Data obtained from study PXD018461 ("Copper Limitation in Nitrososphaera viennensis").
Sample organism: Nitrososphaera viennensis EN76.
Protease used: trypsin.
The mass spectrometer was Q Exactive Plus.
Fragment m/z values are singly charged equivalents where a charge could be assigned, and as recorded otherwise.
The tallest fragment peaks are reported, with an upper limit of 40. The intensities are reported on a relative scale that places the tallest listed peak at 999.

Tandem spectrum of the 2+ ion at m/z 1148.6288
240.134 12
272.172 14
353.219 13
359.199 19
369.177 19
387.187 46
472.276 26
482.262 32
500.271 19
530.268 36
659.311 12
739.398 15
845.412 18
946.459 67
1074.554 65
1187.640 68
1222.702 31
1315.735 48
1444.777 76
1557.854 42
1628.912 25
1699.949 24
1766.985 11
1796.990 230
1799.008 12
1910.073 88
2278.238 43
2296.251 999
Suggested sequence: LGTDLPAALEKLKTSVEGNSPR
Confidence in the match: high, 99%
Modifications: none
Monoisotopic mass: 2295.2434 Da
Mass error: -0.2 ppm
Bonds covered: 13 of 21
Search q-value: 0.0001
Protein match: Uncharacterized protein (NVIE_014250, A0A060HK41)
Taxon: Nitrososphaera viennensis
Annotated peaks: 240.134: PAA internal, 272.172: y2, 353.219: LPAA internal, 369.177: b4-H2O, 387.187: b4, 472.276: a5, 482.262: b5-H2O, 500.271: b5, 530.268: y5, 659.311: y6, 739.398: b8, 845.412: y8, 946.459: y9, 1074.554: y10, 1187.640: y11, 1222.702: b12, 1315.735: y12, 1444.777: y13, 1557.854: y14, 1699.949: y16, 1766.985: b17, 1796.990: y17, 1910.073: y18, 2296.251: prec